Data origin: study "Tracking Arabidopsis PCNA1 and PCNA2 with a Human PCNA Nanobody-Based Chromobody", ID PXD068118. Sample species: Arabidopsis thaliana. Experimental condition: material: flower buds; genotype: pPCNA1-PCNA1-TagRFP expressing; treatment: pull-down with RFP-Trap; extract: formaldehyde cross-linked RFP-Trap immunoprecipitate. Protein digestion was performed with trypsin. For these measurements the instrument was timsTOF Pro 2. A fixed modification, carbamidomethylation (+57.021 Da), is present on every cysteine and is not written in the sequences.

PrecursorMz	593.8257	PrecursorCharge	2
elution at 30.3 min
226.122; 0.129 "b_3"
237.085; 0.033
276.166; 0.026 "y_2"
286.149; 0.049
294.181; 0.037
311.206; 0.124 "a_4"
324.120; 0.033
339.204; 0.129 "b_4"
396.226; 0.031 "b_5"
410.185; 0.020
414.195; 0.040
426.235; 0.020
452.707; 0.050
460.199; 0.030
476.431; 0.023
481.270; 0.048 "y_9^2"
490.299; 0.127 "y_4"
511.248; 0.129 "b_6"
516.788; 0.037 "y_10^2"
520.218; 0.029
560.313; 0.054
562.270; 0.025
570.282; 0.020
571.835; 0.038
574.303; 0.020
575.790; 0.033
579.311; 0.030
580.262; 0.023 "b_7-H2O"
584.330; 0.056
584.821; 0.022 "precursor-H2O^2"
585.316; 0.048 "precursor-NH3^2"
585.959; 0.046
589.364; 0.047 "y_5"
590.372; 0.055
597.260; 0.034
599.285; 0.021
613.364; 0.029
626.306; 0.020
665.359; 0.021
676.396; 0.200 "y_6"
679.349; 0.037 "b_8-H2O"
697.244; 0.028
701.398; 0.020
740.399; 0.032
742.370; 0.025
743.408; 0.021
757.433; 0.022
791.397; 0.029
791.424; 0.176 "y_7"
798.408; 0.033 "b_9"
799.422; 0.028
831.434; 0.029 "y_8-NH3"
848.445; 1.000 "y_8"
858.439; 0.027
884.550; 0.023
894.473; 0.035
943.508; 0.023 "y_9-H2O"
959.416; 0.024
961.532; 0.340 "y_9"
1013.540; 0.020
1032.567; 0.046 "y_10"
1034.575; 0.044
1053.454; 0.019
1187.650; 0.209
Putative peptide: (+26)-AGALGDSVTITR
Certainty: high
Alternatives: nothing close
PTMs: an acetaldehyde adduct on the N-terminus
Intensity explained: 66%
Bond coverage: 9 of 11
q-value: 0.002
Order not fixed by the main ion series: A1-G2, T11-R12